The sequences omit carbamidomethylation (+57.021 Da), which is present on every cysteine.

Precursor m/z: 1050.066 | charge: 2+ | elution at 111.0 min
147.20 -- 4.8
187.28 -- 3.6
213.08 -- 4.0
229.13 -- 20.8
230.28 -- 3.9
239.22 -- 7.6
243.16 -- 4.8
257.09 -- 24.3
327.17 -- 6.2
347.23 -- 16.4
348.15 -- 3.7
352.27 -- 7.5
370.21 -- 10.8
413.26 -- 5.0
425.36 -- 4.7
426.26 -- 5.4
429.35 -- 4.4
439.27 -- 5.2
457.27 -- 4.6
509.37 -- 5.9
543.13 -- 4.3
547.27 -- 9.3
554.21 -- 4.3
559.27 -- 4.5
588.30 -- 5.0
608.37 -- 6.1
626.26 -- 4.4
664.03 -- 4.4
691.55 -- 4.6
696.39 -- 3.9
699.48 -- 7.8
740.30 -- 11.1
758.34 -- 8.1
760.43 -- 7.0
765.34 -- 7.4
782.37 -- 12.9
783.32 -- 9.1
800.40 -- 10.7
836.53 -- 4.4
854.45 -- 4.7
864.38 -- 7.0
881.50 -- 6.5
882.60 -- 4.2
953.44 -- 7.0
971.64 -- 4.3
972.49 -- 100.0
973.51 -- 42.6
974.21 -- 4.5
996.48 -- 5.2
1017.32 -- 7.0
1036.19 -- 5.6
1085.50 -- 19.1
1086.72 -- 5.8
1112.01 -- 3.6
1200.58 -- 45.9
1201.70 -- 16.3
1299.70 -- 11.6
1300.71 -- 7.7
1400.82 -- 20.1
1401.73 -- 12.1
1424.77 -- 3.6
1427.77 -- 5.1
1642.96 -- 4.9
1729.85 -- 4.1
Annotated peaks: 147.20 = y1 +K | 347.23 = y3 +SL | 547.27 = y5 +TV | 760.43 = y7 +NV | 972.49 = y9 +PD | 1085.50 = y10 +I | 1200.58 = y11 +D | 1299.70 = y12 +V | 1400.82 = y13 +T | 1642.96 = y15 +NQ | 1729.85 = y16 +S | 257.09 = b2 +[+42.0106]-TI | 370.21 = b3 +L | 457.27 = b4 +S | 699.48 = b6 +NQ | 800.40 = b7 +T | 243.16 = y2-NH3 | 239.22 = b2-H2O | 352.27 = b3-H2O | 439.27 = b4-H2O | 554.21 = b5-NH3 | 782.37 = b7-H2O | 881.50 = b8-H2O | 996.48 = b9-H2O | 229.13 = a2 | 882.60 = b8-H2O 13C | 973.51 = y9 13C | 1201.70 = y11 13C | 1300.71 = y12 13C | 1401.73 = y13 13C
Ranked matches: {"[+42.0106]-TILSNQTVDIPDNVTVSLK": "leaning"}

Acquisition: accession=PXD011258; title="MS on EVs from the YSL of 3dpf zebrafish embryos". Organism of origin: Danio rerio. Recorded for this sample: material: extracellular vesicles. The digesting enzyme was trypsin. Setup: LTQ Orbitrap, HCD. Fragment masses are of low resolution, good to about 0.5 m/z.